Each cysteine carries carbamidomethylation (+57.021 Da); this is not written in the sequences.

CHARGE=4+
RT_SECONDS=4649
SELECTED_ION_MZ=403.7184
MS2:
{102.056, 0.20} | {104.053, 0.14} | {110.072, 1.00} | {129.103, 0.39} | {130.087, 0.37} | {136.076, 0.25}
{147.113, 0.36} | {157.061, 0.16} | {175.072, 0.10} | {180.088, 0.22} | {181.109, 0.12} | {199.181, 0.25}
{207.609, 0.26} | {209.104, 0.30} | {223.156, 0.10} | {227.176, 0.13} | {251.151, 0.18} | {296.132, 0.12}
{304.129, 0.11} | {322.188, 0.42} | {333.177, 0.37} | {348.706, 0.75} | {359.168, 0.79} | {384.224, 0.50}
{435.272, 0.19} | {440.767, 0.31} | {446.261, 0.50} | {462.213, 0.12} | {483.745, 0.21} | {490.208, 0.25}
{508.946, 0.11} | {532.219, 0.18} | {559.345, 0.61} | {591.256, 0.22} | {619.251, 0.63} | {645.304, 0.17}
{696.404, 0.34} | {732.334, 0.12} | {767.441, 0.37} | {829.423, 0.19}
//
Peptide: SDRMELLAHLLGEK (99%)
Monoisotopic mass: 1610.8450 Da
Precursor error: -0.3 ppm
Intensity explained: 88%
Bonds covered: 11 of 13
Protein: Glutathione S-transferase kappa 1 (GSTK1, Q9Y2Q3)
Organism: Homo sapiens
Observed mass: 1610.844 Da
Interpreted peaks: 110.07 (imm H), 359.17 (b3), 348.71 (y6²⁺), 619.25 (b5), 559.35 (y5), 446.26 (y4), 384.22 (y7²⁺), 322.19 (int LAH), 129.10 (y1-H2O), 130.09 (y1-NH3), 333.18 (y3), 767.44 (y7), 147.11 (y1), 696.40 (y6), 440.77 (y8²⁺), 209.10 (int AH), 490.21 (b4), 199.18 (int LL-CO), 591.26 (a5), 180.09 (b3²⁺), 102.06 (imm E), 435.27 (int LLAH), 251.15 (int HL), 532.22 (int DRME), 104.05 (imm M), 227.18 (int LL), 462.21 (a4), 732.33 (b6), 181.11 (int AH-CO), 508.95 (y13³⁺), 223.16 (int HL-CO), 175.07 (a2)

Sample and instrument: Species of origin: Homo sapiens. Experimental condition: material: kidney tissue; method: LC-MS/MS, Q Exactive HF. The data were collected using HCD fragmentation.